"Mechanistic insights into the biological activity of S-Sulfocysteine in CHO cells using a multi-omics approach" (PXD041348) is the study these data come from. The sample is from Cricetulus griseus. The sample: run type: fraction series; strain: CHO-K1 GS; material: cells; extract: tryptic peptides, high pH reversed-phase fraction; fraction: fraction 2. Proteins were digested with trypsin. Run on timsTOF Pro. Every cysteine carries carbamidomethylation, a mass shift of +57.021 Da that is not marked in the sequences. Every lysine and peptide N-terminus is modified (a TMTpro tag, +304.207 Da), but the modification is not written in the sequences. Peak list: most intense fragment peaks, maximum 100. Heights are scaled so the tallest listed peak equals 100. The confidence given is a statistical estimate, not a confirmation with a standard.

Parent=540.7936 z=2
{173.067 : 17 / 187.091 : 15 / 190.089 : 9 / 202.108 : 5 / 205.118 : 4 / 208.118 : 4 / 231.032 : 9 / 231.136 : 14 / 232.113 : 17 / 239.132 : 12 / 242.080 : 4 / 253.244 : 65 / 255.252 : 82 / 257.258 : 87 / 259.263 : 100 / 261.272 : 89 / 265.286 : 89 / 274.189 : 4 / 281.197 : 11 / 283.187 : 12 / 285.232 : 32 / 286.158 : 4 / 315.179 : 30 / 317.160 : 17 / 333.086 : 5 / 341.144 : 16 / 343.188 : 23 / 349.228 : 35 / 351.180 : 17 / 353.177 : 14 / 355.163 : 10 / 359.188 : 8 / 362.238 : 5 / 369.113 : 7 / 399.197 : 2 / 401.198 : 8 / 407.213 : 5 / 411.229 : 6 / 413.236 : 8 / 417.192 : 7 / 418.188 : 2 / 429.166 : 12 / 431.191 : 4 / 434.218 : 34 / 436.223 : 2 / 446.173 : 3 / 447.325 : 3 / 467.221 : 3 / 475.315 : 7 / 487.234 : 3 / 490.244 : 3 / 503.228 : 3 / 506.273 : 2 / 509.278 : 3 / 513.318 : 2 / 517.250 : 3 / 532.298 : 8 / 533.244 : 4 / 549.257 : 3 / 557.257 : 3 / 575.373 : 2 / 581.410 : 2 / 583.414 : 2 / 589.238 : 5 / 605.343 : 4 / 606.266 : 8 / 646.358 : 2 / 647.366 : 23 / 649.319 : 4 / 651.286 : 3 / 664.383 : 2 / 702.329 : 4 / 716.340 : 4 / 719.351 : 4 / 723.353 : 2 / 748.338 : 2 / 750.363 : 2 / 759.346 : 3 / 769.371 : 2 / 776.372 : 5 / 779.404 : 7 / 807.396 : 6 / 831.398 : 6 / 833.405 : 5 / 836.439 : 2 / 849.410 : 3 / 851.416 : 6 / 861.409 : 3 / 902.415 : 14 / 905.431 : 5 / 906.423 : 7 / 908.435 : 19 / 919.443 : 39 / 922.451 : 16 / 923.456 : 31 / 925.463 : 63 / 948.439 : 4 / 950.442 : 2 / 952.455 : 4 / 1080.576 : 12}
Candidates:
1. GIGDCVR - 85%
Chemical formula: C38[13C]7H78N12[15N]2O14S
Cleavages seen: 4 of 6
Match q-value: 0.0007
Species: Cricetulus griseus
Measured neutral mass: 1079.573 Da
Ions assigned: y3 434.22 | b4 647.37 | y6-H2O++ 351.18 | precursor 1080.58 | y5 606.27 | a5 779.40 | b2 475.32 | y3-NH3 417.19 | b5 807.40 | b1 362.24 | y5-NH3 589.24 | y2 274.19 | y6-NH3 702.33 | y6 719.35 | a2 447.33